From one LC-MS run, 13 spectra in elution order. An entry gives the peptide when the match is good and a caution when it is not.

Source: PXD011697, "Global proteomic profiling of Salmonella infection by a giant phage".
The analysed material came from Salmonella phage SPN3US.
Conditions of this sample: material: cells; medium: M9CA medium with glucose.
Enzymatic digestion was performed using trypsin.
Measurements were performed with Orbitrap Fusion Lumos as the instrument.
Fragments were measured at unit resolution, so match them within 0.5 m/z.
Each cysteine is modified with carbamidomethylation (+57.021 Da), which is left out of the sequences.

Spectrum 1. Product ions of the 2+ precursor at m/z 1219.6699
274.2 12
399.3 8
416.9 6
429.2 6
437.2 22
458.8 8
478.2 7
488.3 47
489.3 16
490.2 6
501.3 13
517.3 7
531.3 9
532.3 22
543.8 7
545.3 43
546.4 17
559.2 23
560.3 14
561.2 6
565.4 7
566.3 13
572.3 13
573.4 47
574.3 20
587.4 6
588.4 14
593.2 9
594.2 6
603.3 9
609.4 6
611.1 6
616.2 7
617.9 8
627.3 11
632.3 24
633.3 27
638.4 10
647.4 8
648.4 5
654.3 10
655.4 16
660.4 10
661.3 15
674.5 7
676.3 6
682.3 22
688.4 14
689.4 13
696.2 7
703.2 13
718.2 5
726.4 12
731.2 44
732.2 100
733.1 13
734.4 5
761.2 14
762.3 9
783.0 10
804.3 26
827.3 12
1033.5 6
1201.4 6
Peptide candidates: unassigned
Neutral mass: 2437.325 Da

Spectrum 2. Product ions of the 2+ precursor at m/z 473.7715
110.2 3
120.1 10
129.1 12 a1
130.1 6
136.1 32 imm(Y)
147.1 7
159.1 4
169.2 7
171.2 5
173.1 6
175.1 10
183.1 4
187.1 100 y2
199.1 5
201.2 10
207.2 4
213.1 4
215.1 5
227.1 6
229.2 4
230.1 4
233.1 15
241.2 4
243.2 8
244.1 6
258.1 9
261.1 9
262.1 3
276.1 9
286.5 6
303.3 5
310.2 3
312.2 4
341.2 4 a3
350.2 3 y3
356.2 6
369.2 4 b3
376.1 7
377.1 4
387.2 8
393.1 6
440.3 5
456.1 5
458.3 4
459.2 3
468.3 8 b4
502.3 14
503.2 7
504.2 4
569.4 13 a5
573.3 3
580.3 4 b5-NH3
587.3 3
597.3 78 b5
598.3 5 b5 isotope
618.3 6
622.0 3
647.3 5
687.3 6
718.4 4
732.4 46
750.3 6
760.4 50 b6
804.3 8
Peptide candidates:
#1 RLVVEYPA: possible
Neutral mass: 945.528 Da

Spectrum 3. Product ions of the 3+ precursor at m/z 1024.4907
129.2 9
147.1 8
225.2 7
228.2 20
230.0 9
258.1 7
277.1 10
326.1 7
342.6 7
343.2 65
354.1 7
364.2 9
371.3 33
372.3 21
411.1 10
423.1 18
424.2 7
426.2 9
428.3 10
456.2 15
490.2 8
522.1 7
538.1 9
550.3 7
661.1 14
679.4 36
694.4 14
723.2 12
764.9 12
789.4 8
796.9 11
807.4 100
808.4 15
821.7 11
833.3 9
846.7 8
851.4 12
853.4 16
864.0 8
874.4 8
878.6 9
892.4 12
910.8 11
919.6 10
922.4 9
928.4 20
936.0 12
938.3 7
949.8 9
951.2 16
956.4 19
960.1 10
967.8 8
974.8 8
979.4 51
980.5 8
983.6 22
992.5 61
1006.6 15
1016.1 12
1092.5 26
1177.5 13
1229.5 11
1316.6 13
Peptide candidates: no reliable match
Neutral mass: 3070.450 Da

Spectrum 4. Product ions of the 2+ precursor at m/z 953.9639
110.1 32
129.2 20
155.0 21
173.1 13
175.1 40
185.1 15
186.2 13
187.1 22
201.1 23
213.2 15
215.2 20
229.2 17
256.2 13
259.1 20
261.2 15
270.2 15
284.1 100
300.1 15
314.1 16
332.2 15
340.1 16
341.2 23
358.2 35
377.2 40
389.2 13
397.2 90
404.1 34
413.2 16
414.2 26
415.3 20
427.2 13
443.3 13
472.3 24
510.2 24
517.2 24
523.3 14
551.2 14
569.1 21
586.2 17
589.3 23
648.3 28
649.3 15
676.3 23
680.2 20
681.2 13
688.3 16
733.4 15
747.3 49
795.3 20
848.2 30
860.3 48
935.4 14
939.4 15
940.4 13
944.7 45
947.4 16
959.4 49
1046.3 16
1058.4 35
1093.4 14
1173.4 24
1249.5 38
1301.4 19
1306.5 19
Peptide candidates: none found
Neutral mass: 1905.913 Da

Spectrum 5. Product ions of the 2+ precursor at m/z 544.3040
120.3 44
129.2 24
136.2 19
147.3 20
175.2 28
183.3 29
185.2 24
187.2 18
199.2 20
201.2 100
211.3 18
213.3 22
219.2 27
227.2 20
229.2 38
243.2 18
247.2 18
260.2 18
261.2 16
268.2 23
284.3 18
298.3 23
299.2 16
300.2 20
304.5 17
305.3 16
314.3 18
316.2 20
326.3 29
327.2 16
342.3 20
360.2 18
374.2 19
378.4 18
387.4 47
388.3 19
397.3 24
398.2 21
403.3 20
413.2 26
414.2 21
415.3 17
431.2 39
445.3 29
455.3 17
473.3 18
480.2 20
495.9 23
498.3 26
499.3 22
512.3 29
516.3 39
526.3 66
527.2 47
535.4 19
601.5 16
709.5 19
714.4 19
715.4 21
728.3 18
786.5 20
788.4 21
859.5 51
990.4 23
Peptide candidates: no confident match
Neutral mass: 1086.593 Da

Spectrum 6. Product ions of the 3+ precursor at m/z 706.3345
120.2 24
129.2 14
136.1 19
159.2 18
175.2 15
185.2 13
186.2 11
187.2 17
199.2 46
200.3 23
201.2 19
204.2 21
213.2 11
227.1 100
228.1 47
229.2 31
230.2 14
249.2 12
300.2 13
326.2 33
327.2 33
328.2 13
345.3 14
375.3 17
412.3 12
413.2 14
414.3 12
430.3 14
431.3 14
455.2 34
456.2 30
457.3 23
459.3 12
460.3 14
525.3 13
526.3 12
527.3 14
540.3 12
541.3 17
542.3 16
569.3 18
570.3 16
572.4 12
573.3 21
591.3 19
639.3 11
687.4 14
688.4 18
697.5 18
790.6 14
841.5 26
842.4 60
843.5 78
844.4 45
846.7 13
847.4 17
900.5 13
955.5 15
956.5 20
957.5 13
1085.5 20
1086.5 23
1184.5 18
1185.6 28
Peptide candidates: none found
Neutral mass: 2115.982 Da

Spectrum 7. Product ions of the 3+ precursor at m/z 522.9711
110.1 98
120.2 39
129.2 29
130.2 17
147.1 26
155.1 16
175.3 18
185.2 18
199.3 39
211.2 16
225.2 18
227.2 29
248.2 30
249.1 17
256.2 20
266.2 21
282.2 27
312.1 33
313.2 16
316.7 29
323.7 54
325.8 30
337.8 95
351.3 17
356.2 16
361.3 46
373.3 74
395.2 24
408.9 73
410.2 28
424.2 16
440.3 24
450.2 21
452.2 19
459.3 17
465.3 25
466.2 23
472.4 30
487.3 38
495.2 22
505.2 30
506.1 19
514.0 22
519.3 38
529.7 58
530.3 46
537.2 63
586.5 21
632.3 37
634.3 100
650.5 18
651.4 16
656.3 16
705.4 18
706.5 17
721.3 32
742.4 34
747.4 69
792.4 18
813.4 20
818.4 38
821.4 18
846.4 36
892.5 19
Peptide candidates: no reliable match
Neutral mass: 1565.891 Da

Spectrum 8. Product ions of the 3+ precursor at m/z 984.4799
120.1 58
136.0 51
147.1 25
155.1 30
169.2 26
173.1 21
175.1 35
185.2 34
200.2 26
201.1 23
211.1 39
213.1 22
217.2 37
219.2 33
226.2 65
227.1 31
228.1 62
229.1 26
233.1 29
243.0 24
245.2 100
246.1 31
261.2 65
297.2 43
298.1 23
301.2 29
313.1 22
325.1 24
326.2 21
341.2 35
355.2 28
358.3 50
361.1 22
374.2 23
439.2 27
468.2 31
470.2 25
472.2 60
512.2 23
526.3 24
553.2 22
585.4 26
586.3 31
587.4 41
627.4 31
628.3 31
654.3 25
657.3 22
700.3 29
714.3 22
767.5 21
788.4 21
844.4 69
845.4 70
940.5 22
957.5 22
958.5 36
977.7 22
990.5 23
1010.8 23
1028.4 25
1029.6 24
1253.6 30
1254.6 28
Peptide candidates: no confident match
Neutral mass: 2950.418 Da

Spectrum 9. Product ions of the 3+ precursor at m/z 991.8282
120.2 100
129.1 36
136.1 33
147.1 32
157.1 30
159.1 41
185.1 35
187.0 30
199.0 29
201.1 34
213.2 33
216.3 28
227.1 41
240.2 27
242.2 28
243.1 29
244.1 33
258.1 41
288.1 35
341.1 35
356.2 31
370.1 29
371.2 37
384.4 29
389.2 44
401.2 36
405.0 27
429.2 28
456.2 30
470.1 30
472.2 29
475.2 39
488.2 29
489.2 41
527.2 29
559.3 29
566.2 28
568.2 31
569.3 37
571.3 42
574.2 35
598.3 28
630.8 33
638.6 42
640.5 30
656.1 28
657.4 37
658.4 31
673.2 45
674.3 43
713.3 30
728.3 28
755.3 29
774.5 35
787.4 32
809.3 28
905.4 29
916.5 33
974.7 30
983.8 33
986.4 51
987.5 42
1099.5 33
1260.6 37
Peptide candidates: unidentified
Neutral mass: 2972.463 Da

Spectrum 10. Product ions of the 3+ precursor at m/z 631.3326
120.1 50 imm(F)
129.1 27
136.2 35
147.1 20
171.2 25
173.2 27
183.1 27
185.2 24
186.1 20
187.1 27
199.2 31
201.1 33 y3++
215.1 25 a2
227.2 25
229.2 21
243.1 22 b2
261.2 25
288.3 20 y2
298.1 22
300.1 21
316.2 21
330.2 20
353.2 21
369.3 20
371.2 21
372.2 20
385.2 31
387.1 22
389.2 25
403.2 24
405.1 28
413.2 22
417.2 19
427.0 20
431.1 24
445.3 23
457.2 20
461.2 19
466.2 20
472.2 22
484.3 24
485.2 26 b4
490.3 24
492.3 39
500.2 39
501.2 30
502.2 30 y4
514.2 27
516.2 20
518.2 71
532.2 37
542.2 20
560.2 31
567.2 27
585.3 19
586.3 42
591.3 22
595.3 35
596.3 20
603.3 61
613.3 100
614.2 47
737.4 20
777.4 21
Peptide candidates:
#1 IEEIFQLCDEITILR: possible
Neutral mass: 1890.976 Da

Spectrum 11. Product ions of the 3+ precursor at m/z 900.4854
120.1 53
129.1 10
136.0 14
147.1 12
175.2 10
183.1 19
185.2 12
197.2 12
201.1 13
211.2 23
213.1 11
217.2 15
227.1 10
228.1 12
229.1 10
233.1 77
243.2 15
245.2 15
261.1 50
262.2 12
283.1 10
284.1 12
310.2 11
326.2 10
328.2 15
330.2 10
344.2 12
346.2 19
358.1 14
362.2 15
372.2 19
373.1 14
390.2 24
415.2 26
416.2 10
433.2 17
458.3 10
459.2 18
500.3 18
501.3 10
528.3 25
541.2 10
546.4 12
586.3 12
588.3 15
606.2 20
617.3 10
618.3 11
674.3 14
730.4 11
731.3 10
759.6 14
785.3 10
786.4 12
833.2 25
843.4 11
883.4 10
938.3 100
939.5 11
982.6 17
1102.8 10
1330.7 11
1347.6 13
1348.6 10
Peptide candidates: unassigned
Neutral mass: 2698.434 Da

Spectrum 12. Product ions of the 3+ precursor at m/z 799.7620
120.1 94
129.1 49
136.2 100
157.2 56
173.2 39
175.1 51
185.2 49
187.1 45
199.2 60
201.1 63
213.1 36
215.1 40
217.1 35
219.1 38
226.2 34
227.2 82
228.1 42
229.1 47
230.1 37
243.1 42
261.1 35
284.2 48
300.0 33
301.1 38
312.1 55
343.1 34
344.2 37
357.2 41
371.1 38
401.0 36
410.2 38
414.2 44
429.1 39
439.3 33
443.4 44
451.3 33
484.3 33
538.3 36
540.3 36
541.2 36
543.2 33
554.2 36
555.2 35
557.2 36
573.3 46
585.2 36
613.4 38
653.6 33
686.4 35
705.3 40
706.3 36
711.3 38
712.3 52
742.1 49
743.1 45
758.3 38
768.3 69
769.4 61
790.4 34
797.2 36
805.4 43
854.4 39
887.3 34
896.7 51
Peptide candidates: unknown
Neutral mass: 2396.264 Da

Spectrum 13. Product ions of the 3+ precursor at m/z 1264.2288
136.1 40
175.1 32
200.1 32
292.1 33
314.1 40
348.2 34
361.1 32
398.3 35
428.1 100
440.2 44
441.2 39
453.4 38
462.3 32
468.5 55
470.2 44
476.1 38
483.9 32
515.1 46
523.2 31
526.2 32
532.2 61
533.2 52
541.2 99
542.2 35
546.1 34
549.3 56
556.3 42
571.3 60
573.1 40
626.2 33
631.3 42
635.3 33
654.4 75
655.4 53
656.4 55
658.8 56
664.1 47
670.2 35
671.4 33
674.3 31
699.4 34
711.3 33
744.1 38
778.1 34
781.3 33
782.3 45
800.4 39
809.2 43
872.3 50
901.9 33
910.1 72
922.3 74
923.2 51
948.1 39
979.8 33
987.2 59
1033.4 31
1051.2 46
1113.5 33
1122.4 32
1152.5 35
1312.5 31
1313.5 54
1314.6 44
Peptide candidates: none found
Neutral mass: 3789.665 Da